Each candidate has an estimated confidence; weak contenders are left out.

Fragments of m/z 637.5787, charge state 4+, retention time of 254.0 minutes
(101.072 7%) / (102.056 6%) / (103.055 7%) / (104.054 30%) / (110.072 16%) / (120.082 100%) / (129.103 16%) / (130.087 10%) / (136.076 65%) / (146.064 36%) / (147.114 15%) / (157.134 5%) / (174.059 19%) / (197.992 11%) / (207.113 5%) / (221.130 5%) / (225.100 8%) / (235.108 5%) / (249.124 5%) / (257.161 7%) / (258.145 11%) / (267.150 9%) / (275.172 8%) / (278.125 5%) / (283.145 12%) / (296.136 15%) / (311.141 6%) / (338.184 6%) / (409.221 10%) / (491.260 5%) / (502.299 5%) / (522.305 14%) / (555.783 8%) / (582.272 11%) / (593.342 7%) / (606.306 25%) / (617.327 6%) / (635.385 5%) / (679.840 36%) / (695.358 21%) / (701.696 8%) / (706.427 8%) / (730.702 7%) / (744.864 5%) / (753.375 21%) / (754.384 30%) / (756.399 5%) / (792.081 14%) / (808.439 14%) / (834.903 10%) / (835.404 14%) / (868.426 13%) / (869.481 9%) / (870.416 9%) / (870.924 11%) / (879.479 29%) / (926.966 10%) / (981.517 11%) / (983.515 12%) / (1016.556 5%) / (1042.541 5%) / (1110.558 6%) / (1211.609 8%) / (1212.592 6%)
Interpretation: (+42.01)-MIASHLLAYFFTELNHDQVQK
Estimated confidence: 99%
Next best: none
PTMs: acetylation on the N-terminus | Formula: C117H175N29O33S | Monoisotopic mass: 2546.2628 Da | Matched intensity: 90% | Observed mass: 2546.286 Da | Residues whose order the peaks leave open: I2-A3, Q18-V19
Marked peaks: 147.114 -> y1; 275.172 -> y2; 502.299 -> y4; 617.327 -> y5; 754.384 -> y6; 868.426 -> y7; 981.517 -> y8; 491.260 -> y8(2+); 1110.558 -> y9; 555.783 -> y9(2+); 1211.609 -> y10; 606.306 -> y10(2+); 679.840 -> y11(2+); 753.375 -> y12(2+); 834.903 -> y13(2+); 870.416 -> y14(2+); 926.966 -> y15(2+); 983.515 -> y16(2+); 701.696 -> y17(3+); 730.702 -> y18(3+); 792.081 -> y20(3+); 174.059 -> b1; 582.272 -> b5; 695.358 -> b6; 808.439 -> b7; 879.479 -> b8; 1042.541 -> b9; 129.103 -> y1-18; 130.087 -> y1-17; 257.161 -> y2-18; 258.145 -> y2-17; 744.864 -> y12-17(2+); 146.064 -> a1; 207.113 -> AY-28 internal; 221.130 -> FT-28 internal; 225.100 -> SH internal; 235.108 -> AY internal; 249.124 -> FT internal; 278.125 -> ASH-18 internal; 283.145 -> YF-28 internal; 296.136 -> ASH internal; 311.141 -> YF internal; 338.184 -> SHL internal; 409.221 -> IASH internal; 101.072 -> Q immonium; 102.056 -> E immonium; 104.054 -> M immonium; 110.072 -> H immonium; 120.082 -> F immonium; 136.076 -> Y immonium; 835.404 -> y13(2+) 13C; 870.924 -> y14(2+) 13C

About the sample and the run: The sample derives from Homo sapiens. Recorded for this sample: material: cell line; strain: TYKNU. For digestion, trypsin was used. Fragmented using HCD.